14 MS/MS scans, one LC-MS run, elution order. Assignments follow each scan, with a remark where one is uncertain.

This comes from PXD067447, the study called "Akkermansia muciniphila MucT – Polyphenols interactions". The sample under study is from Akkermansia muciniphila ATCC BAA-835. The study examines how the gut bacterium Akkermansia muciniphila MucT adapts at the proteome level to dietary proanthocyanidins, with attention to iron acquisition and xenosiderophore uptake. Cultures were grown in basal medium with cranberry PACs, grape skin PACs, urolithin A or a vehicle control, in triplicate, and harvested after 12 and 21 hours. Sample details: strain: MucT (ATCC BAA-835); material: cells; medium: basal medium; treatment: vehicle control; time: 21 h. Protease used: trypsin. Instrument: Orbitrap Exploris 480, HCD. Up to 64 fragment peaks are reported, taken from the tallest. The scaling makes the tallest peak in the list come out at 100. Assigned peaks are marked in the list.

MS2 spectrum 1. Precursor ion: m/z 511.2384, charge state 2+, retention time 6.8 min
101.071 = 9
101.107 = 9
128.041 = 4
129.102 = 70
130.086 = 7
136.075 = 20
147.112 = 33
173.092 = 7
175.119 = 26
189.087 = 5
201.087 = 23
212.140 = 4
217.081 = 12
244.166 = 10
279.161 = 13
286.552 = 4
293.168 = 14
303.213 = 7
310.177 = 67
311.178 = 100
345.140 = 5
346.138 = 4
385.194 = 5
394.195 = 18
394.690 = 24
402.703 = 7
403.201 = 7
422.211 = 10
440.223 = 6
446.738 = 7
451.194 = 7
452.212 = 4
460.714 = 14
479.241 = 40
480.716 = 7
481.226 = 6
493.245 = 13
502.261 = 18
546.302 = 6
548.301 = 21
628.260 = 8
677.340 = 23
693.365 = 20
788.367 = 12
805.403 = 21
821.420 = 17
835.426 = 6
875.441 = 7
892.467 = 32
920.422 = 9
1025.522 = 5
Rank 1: unknown

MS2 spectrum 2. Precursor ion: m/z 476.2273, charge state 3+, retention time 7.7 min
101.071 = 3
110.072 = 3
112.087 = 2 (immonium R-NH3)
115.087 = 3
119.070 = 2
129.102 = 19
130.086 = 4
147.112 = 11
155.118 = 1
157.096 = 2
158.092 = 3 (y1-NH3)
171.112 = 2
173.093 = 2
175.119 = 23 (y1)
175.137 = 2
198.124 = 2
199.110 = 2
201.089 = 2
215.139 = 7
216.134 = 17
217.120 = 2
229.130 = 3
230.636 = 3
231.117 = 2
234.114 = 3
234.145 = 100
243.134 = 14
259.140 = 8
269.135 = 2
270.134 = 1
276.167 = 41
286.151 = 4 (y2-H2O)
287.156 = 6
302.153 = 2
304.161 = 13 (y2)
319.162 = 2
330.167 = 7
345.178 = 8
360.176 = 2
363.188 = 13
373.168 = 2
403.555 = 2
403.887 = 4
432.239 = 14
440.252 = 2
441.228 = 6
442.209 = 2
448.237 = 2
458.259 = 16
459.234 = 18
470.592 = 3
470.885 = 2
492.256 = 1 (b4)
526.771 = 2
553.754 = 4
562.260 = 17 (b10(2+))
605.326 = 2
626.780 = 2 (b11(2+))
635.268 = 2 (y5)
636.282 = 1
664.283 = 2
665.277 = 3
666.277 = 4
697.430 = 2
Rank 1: RTSFSGRDTDER [65%]

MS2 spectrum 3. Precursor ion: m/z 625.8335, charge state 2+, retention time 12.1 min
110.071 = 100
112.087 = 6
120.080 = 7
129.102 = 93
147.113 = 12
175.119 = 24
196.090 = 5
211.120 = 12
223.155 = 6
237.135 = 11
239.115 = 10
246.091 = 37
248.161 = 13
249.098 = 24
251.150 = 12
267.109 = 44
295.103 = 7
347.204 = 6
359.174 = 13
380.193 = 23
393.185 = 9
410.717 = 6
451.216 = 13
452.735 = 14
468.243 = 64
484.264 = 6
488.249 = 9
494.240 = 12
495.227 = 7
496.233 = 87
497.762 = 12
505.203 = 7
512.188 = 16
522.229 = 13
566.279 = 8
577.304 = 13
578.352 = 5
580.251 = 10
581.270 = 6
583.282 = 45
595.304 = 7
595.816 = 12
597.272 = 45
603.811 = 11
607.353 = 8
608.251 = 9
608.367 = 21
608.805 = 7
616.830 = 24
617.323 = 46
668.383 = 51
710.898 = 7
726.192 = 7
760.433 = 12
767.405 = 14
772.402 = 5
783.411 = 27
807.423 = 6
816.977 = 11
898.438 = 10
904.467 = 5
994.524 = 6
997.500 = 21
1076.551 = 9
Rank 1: no peptide assigned

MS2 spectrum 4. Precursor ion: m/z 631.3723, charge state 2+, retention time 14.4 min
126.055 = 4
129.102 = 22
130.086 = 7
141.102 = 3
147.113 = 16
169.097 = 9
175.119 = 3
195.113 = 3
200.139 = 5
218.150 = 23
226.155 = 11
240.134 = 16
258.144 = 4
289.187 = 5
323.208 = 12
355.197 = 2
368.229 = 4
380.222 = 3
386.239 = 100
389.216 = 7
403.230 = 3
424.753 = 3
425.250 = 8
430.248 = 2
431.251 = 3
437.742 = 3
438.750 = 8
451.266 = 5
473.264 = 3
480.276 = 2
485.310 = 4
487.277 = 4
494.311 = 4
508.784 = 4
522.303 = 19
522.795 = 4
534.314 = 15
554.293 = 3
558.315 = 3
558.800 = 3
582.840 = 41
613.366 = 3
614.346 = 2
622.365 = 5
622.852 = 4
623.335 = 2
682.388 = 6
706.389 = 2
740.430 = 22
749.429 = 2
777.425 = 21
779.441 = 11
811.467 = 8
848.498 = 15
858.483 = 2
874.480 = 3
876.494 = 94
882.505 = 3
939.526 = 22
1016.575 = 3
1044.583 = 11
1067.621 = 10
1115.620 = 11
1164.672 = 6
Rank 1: unidentified

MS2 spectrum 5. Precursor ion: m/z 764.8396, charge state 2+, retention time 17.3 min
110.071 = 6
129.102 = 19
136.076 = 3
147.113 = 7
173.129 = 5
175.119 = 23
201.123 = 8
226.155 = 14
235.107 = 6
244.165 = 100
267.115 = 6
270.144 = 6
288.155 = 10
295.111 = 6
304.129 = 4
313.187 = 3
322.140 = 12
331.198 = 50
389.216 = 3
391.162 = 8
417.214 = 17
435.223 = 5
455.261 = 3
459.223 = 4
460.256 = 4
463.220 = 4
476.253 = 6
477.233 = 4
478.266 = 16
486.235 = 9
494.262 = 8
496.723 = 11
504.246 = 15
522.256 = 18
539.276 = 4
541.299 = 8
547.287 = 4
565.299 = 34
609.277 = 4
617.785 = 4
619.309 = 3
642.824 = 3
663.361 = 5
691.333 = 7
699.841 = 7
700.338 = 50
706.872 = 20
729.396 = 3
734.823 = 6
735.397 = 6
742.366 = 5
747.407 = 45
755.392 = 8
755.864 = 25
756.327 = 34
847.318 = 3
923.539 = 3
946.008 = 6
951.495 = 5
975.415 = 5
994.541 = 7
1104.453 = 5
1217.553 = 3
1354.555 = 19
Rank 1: unassigned

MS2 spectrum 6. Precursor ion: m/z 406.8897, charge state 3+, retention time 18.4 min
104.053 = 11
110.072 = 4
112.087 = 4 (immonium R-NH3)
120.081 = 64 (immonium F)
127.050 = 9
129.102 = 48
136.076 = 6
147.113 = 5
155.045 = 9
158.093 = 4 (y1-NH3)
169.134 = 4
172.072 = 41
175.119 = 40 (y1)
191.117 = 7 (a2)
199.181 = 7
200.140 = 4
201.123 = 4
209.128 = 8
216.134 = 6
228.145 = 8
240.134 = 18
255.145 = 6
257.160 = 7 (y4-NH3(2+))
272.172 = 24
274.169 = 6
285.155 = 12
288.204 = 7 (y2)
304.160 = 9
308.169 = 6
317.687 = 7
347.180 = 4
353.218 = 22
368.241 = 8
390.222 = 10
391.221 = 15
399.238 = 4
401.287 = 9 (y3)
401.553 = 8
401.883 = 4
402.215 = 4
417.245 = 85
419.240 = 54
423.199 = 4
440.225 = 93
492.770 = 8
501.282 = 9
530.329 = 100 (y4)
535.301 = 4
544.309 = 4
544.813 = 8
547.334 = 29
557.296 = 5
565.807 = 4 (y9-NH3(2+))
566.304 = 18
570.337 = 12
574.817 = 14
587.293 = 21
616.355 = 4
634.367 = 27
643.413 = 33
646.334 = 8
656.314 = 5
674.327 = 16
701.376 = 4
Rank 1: AFREGQELLR [60%]

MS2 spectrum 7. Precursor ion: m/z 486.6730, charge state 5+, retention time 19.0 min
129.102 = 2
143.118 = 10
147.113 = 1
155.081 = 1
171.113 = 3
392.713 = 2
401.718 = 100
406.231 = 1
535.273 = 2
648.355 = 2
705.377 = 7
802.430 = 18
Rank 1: no reliable match
Part of the spectrum fits: GIPGIEGTTK/2 at m/z 486.77, with y1 147.113, b2 171.113, y4 406.231, y5 535.273, y6 648.355, y7 705.377, y8 802.430

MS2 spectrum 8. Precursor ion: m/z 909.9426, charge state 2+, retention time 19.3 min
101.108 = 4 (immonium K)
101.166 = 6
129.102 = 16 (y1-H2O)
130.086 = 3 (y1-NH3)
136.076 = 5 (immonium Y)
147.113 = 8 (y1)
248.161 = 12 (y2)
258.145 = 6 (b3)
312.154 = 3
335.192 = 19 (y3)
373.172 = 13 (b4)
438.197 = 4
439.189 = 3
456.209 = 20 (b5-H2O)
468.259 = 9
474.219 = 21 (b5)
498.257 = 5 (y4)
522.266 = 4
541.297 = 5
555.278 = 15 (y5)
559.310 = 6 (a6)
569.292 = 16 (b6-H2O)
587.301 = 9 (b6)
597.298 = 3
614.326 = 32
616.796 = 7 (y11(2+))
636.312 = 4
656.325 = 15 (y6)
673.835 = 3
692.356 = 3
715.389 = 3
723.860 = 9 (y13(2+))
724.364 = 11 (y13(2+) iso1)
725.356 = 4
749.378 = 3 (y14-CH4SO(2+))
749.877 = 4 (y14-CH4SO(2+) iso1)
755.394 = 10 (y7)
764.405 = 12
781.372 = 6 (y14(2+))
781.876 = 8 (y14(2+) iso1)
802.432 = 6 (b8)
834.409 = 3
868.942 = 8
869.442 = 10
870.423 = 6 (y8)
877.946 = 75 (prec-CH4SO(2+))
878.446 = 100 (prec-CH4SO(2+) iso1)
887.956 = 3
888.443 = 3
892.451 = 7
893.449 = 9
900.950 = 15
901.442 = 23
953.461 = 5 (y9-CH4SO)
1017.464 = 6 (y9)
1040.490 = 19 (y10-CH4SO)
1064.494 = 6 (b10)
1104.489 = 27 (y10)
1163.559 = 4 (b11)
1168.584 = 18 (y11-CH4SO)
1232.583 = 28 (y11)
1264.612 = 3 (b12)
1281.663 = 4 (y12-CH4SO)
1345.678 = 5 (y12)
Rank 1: SGIDTIKSM[Oxidation]DVTGYSTK [99%]

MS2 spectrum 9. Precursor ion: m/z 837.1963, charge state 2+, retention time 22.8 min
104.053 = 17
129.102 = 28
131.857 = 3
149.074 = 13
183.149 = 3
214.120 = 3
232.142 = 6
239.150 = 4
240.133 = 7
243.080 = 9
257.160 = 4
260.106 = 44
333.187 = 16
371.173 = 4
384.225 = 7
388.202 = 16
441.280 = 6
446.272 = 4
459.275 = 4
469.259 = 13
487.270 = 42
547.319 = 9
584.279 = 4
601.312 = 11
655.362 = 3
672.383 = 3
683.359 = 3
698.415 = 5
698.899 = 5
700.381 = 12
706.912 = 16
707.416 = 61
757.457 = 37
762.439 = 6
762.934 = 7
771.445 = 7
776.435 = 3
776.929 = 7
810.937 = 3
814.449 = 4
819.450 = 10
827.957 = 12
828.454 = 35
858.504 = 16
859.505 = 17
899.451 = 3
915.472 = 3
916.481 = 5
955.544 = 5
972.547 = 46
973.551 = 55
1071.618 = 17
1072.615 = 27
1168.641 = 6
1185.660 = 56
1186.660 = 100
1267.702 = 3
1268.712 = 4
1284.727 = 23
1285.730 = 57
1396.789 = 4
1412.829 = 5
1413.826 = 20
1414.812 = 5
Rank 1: no confident match
Part of the spectrum fits: MQKVNVNTPITITGR/2 at m/z 836.47, with y2 232.142, b2 260.106, y3 333.187, b3 388.202, y4 446.272, b4 487.270, y5 547.319, b5 601.312, b6 700.381, y7 757.457, y8 858.504, b8 915.472, y9 972.547, y10 1071.618, y11 1185.660, y12 1284.727, y13 1412.829

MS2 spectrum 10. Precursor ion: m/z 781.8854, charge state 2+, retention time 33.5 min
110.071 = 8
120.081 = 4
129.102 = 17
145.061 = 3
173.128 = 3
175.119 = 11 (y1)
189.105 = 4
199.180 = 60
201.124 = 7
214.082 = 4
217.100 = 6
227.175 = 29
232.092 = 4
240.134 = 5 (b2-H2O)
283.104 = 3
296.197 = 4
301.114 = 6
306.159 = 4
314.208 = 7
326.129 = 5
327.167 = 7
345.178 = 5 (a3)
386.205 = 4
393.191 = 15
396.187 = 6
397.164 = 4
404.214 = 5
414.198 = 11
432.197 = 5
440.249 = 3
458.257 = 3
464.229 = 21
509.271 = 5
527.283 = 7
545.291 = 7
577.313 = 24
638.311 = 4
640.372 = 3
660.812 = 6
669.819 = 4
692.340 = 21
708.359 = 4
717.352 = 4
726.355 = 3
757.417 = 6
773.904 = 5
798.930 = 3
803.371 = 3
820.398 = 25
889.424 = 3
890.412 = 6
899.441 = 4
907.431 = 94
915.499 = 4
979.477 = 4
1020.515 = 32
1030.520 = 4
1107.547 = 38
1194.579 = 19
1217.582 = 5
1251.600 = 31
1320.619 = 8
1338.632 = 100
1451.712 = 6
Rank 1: KEDMAEETARLNR [50%]

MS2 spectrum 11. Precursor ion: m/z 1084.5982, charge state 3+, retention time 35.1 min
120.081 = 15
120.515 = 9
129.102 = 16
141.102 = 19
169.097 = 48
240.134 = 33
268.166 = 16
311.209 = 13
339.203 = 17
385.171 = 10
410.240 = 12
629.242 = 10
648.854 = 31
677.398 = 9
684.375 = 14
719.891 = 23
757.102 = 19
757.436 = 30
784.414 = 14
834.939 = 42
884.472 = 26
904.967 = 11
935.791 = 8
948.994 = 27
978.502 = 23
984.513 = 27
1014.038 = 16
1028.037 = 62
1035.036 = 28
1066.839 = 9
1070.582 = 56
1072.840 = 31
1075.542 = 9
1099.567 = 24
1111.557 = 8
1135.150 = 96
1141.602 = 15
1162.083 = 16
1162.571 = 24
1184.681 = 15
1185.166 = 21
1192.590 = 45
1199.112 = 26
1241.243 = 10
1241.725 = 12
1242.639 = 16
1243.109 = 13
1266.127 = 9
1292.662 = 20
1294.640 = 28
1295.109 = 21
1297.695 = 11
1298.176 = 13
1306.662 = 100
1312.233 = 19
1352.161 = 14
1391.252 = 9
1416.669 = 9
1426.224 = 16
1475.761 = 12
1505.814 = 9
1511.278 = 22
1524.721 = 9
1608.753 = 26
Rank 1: no reliable match

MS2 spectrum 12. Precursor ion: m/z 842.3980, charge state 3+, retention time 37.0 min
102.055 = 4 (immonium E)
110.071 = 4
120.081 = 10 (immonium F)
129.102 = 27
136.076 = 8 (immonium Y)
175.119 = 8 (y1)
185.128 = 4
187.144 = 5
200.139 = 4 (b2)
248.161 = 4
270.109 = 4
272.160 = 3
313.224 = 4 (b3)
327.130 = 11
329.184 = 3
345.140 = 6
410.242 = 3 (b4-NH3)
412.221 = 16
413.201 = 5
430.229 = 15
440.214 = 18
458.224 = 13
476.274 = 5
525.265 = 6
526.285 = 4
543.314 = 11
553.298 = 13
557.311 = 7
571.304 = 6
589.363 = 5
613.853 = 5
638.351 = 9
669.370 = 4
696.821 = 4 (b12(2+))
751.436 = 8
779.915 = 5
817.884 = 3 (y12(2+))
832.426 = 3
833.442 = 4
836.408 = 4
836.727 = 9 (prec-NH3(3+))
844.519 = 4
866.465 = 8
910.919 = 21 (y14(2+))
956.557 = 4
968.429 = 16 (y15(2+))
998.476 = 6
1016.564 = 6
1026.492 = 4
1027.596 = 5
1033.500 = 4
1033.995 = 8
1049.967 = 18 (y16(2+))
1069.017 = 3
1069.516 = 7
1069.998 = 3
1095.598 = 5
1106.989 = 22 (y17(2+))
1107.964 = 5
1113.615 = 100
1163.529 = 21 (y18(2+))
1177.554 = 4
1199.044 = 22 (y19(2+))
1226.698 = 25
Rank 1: KALNYDGEIEQMERYAFYER [90%]

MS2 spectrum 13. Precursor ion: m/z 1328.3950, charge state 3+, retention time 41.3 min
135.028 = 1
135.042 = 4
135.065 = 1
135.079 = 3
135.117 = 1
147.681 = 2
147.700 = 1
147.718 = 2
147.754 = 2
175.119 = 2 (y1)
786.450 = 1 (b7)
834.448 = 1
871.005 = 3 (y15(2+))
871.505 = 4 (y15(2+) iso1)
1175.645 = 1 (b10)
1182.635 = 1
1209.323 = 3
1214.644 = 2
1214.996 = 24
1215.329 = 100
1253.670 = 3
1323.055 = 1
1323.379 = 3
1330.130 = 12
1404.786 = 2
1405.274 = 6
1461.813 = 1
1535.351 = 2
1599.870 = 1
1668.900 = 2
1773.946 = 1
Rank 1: LLDPPLHEFLPQTKEQQLDLAQKIGMPVEVIMRR [60%]

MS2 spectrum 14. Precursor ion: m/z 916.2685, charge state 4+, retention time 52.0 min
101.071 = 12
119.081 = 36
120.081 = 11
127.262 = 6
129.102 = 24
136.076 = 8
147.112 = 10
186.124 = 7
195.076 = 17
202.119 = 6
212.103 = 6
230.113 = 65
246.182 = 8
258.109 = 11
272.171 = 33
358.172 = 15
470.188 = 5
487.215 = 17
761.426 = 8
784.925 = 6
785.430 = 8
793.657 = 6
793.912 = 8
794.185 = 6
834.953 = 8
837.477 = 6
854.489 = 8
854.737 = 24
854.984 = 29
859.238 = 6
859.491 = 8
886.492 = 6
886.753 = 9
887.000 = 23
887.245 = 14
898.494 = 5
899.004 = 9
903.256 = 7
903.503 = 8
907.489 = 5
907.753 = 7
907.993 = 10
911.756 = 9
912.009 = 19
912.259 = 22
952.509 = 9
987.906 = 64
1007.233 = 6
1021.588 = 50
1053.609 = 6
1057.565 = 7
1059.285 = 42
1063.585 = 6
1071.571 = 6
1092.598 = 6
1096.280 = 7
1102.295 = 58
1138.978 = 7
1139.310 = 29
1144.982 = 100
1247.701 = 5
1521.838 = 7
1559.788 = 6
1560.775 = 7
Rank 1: none found